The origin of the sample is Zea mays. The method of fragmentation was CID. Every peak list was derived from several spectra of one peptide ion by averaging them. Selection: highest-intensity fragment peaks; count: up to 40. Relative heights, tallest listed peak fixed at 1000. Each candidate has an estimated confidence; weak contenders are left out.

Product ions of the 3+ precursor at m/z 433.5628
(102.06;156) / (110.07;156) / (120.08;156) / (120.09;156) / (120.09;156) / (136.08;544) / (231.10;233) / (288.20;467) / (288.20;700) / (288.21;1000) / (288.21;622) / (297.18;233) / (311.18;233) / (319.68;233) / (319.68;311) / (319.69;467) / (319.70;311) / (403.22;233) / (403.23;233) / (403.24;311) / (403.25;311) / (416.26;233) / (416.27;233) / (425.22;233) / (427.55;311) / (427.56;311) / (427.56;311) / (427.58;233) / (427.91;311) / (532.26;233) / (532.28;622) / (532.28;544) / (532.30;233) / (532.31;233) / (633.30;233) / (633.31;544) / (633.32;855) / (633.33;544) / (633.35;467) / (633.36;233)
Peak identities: 288.20 -> y2 | 403.23 -> y3 | 532.28 -> y4 | 633.32 -> y5 | 427.56 -> precursor-H2O 3+ | 120.08 -> immonium F | 136.08 -> immonium Y
Best hit: LKNFYTEDIR
Estimated confidence: very likely
Other possibilities: none in contention
Modifications: none | Elemental formula: C59H91N15O18 | Cleavages seen: 4 of 9 | Residues whose order the peaks leave open: L1-Y5, I9-R10